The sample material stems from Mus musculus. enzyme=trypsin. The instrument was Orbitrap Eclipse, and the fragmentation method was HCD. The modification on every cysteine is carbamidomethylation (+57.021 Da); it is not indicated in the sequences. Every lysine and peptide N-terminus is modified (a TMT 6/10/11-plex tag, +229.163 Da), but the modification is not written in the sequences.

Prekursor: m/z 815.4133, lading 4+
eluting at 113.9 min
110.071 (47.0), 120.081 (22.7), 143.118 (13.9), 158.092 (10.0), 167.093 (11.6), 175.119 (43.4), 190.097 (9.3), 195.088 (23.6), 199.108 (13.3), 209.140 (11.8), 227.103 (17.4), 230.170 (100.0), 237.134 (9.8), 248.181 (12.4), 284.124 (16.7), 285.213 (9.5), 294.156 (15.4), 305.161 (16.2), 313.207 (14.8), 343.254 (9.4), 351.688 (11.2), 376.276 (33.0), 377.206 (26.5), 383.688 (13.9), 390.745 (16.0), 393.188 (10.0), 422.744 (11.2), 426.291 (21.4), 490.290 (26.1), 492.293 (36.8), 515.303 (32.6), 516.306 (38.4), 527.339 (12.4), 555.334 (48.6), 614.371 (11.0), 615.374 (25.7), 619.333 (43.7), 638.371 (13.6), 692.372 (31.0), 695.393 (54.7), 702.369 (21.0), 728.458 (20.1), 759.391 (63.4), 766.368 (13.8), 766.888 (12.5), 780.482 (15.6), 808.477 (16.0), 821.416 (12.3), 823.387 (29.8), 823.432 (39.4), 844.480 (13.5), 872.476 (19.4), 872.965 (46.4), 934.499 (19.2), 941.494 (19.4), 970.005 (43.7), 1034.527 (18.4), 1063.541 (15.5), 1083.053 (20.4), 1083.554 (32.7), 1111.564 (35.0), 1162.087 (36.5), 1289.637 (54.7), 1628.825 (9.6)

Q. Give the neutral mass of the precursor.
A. Evaluating 4 × (m/z − 1.00728) gives 3257.624 Da.

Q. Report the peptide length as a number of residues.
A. A total of 27 residues.

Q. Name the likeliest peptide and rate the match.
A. M(+15.99)LEM(+15.99)GITGPEGHVLSRPEELEAEAVFR, probability 99%

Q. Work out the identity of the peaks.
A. 110.071 (Imm-H) | 120.081 (Imm-F) | 158.092 (y1-NH3) | 167.093 (GH-CO internal) | 175.119 (y1) | 195.088 (GH internal) | 199.108 (PE-CO internal) | 209.140 (HV-CO internal) | 227.103 (PE internal) | 230.170 (intact tag) | 237.134 (HV internal) | 284.124 (GPE internal) | 294.156 (GHV internal) | 305.161 (y2-NH3) | 377.206 (b1) | 426.291 (b2-CH4SO) | 490.290 (b2) | 492.293 (y4) | 555.334 (b3-CH4SO) | 619.333 (b3) | 692.372 (y6) | 702.369 (b4-CH4SO) | 759.391 (b5-CH4SO) | 766.368 (b4) | 766.888 (y13²⁺) | 821.416 (y7) | 823.387 (b5) | 823.432 (y14²⁺) | 872.476 (b6-CH4SO) | 872.965 (y15²⁺) | 934.499 (y8) | 941.494 (y16²⁺) | 970.005 (y17²⁺) | 1034.527 (y18²⁺) | 1063.541 (y9) | 1083.053 (y19²⁺) | 1083.554 (y19²⁺ isotope) | 1111.564 (y20²⁺) | 1162.087 (y21²⁺) | 1289.637 (y11) | 1628.825 (y14-NH3)

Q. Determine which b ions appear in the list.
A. b1, b2, b3, b4 and b5.